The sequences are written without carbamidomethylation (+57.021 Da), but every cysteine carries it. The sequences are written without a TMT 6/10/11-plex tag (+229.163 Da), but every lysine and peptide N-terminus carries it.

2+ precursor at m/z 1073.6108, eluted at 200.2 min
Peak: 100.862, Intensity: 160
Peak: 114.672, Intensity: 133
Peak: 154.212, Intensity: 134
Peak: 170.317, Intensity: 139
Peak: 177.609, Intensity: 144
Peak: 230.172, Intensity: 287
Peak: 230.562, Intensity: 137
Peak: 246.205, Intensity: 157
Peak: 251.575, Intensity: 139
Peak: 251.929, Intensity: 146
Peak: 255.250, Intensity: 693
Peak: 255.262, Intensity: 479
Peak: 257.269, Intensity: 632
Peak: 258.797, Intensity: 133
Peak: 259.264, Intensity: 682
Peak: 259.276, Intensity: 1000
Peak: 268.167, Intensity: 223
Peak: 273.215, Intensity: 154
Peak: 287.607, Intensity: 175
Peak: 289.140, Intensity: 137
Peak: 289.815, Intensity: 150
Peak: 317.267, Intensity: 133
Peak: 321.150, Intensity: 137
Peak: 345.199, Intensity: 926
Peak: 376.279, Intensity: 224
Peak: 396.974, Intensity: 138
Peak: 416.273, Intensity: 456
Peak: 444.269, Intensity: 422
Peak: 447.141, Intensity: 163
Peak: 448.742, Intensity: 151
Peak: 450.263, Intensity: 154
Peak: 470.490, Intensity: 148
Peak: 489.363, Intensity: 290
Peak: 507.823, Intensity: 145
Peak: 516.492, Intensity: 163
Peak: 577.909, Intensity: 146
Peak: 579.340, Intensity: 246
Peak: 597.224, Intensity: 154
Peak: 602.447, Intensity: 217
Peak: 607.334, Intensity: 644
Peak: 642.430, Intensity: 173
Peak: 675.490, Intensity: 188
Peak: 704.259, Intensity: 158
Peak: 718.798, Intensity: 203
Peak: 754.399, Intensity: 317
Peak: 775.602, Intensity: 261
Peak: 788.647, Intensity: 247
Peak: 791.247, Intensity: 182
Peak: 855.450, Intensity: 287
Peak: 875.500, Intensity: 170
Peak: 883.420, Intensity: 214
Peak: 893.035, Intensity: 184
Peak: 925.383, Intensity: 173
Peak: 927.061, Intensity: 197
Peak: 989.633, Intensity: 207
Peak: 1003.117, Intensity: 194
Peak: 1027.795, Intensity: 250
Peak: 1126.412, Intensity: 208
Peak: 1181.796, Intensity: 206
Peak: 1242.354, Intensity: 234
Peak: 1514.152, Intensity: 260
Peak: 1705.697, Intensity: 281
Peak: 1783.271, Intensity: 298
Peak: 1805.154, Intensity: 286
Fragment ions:
| m/z | ion |
|---|---|
| 376.279 | y1 |
| 489.363 | y2 |
| 602.447 | y3 |
| 345.199 | b1 |
| 444.269 | b2 |
| 607.334 | b3 |
| 754.399 | b4 |
| 855.450 | b5 |
| 416.273 | a2 |
| 579.340 | a3 |
| 268.167 | PLG internal |
| 230.172 | cleaved tag |
First choice: DVYFTPLGMYQLLK
Conf.: very high, 99%
Modified residues: only the fixed ones; Calculated mass: 2145.1950 Da; Precursor error: +5.6 ppm; Explained intensity: 28%; Taxon: Mytilus galloprovincialis; Observed mass: 2145.207 Da

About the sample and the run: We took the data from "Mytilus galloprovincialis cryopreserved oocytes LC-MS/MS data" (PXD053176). The sample originates from Mytilus galloprovincialis. Conditions of this sample: material: oocytes; multiplexed conditions: seawater control, DMSO 1.5 M, ethylene glycol 1.5 M, each cryoprotectant with flash freezing or monitored slow freezing; fraction: 8. The proteins had been digested by trypsin. These spectra were measured on LTQ Orbitrap Elite.